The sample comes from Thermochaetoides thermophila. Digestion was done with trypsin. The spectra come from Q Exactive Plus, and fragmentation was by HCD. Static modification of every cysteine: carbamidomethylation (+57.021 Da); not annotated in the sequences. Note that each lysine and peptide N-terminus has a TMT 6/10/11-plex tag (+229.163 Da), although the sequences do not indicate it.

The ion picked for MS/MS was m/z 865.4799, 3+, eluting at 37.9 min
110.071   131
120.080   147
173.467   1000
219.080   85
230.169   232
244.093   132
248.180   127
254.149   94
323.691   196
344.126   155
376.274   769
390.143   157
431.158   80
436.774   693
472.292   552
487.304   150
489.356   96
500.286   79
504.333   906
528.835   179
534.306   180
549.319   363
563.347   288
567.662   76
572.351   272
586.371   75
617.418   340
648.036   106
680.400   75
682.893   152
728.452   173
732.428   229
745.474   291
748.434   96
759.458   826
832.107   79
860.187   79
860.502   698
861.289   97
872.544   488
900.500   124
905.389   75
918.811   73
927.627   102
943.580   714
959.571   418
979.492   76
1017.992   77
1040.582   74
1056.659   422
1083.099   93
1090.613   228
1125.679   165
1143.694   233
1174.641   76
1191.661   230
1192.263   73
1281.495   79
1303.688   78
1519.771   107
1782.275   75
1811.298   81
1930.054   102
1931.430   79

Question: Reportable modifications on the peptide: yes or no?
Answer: No reportable modification.

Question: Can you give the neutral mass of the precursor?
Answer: Computed: 2593.418 Da. Method: (m/z − 1.00728) × 3.

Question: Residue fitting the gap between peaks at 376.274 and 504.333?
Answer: gap=128.059; residue=glutamine (Q); residue mass=128.059

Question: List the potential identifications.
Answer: TAFPLLALSMETMVDQIQK [firm]

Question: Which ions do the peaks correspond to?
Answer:
ion	m/z
y1+ +K	376.274
y2+ +Q	504.333
y3+ +I	617.418
y4+ +Q	745.474
y5+ +D	860.502
y6+ +V	959.571
y7+ +M	1090.613
y8+ +T	1191.661
b3+ +TAF	549.319
b5+ +PL	759.458
b6+ +L	872.544
b7+ +A	943.580
b8+ +L	1056.659
b9+ +S	1143.694
y2-NH3+	487.304
y4-NH3+	728.452
y8-NH3+	1174.641
b9-H2O+	1125.679
SM internal	219.080
DQ internal	244.093
imm. F	120.080
cleaved tag	230.169

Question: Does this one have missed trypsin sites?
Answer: It has none.

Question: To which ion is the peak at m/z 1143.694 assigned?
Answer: The signal at m/z 1143.694 is annotated b9+: the first 9 residues (TAFPLLALS), charge 1+.